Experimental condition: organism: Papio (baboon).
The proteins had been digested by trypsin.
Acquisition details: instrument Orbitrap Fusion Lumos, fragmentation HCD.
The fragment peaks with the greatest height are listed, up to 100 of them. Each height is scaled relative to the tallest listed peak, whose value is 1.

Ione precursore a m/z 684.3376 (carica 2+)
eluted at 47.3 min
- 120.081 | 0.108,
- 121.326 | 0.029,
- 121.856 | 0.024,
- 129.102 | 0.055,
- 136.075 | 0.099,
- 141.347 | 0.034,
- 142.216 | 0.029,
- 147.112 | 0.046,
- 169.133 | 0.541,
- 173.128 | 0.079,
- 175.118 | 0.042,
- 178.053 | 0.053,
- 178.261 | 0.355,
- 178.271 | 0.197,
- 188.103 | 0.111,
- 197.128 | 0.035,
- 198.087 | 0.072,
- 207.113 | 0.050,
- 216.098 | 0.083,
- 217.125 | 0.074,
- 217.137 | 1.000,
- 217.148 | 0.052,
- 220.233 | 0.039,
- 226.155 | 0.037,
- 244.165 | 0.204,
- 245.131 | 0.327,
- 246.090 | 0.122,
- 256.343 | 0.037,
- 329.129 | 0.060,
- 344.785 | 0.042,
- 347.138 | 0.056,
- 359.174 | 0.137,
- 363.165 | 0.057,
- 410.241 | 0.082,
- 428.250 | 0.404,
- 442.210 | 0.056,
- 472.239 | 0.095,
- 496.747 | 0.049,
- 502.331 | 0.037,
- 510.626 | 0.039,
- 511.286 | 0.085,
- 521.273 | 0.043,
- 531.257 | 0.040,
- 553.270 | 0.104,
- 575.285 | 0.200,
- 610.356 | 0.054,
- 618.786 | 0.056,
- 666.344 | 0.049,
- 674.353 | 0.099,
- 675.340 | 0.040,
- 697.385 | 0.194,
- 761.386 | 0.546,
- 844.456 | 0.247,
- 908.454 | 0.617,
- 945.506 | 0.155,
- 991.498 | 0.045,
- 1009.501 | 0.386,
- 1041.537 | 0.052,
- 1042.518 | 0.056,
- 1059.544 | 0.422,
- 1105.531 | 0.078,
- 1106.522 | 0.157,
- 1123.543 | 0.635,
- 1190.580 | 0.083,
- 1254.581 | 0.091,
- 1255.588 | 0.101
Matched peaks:
| m/z | ion |
|---|---|
| 147.112 | y1 |
| 244.165 | y2 |
| 428.250 | y4 |
| 575.285 | y5 |
| 674.353 | y6 |
| 761.386 | y7 |
| 908.454 | y8 |
| 1009.501 | y9 |
| 1123.543 | y10 |
| 1254.581 | y11 |
| 245.131 | b2 |
| 359.174 | b3 |
| 129.102 | y1-H2O |
| 226.155 | y2-H2O |
| 410.241 | y4-H2O |
| 511.286 | y5-CH4SO |
| 610.356 | y6-CH4SO |
| 697.385 | y7-CH4SO |
| 844.456 | y8-CH4SO |
| 945.506 | y9-CH4SO |
| 991.498 | y9-H2O |
| 1059.544 | y10-CH4SO |
| 1105.531 | y10-H2O |
| 553.270 | y10-H2O++ |
| 1190.580 | y11-CH4SO |
| 618.786 | y11-H2O++ |
| 442.210 | b4-H2O |
| 217.137 | a2 |
| 188.103 | int(NT-CO) |
| 198.087 | int(NT-H2O) |
| 216.098 | int(NT) |
| 246.090 | int(MN) |
| 329.129 | int(MNT-H2O) |
| 347.138 | int(MNT) |
| 363.165 | int(NTF) |
| 120.081 | immonium F |
| 1255.588 | y11 isotope |
Match: IMNTFSVM[+15.9949]PSPK
Posterior probability: 99%
Modifications: oxidation on M8
Molecular formula: C60H98N14O18S2
Monoisotopic mass: 1366.6625 Da
Error: -1.3 ppm
Bonds covered: 10 of 11
Order taken from the database: P9-S10